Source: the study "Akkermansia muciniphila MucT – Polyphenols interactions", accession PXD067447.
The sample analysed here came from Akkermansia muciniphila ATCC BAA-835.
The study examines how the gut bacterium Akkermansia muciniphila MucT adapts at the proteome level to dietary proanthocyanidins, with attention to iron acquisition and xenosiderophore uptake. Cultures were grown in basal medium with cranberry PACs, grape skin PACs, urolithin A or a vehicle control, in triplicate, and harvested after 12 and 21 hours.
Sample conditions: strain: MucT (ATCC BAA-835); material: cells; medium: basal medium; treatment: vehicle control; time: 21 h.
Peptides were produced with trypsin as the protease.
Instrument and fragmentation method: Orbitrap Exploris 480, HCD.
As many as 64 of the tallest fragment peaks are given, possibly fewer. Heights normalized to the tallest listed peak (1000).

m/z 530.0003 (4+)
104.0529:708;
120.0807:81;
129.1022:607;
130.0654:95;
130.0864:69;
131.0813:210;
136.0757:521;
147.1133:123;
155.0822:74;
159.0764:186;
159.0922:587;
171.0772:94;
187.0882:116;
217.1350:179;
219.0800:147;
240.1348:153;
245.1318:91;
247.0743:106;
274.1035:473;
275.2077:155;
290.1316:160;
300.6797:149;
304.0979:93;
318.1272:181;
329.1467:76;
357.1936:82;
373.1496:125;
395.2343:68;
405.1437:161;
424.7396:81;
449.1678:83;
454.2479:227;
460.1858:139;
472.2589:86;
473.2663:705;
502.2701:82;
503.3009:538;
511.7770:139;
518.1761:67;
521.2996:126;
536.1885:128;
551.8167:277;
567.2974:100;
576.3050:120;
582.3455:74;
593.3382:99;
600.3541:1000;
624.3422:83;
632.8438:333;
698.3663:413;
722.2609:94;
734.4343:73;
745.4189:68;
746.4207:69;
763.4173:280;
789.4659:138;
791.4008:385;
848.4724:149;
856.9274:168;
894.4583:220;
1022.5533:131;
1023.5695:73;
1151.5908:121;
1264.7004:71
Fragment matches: [(147.11, "y1"), (275.21, "y2"), (503.30, "y4"), (600.35, "y5"), (300.68, "y5++"), (763.42, "y6"), (894.46, "y7"), (1022.55, "y8"), (511.78, "y8++"), (1151.59, "y9"), (576.31, "y9++"), (1264.70, "y10"), (632.84, "y10++"), (698.37, "y11++"), (791.40, "y12++"), (856.93, "y13++"), (159.08, "b2"), (274.10, "b3"), (405.14, "b4"), (536.19, "b5"), (722.26, "b6"), (129.10, "y1-H2O"), (130.09, "y1-NH3"), (567.30, "y9-H2O++"), (518.18, "b5-H2O"), (131.08, "a2"), (217.14, "internal MI-CO"), (219.08, "internal DM-CO"), (245.13, "internal MI"), (247.07, "internal DM"), (290.13, "internal MW-CO"), (304.10, "internal GDM"), (318.13, "internal MW"), (357.19, "internal PMK"), (449.17, "internal MMW"), (454.25, "internal PPMK"), (502.27, "internal MIEK"), (104.05, "Imm-M"), (136.08, "Imm-Y"), (159.09, "Imm-W")]
Call: TGDMMWMIEKMYPPMKK
Reliability: 0.99
Modified residues: none; Theoretical neutral mass: 2115.9688 Da; Mass error: +1.6 ppm; Matched intensity: 76%; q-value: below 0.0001; Protein: DUF302 domain-containing protein (Amuc_1196, B2URD6); Residues: 39-55; Protein's organism: Akkermansia muciniphila